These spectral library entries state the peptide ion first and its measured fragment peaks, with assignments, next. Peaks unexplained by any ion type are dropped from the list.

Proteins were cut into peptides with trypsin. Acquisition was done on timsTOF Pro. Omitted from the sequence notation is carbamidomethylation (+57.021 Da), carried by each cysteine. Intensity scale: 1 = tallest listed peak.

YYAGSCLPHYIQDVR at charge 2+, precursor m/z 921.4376
274.1870:0.01 (y2) | 299.1351:0.01 (a2) | 327.1312:0.01 (b2) | 398.1696:0.01 (b3)
630.3611:0.03 (y5) | 650.8302:0.02 (y10^2) | 684.2404:0.01 (b6-18) | 702.2598:0.02 (b6)
722.8543:0.02 (y12^2) | 793.4202:0.03 (y6) | 815.3366:0.02 (b7) | 912.4406:0.03 (prec-18^2)
1027.5284:0.15 (y8) | 1049.4373:0.02 (b9) | 1515.7324:0.05 (y13) | 1841.8682:1.00 (prec)
ID confidence: 99%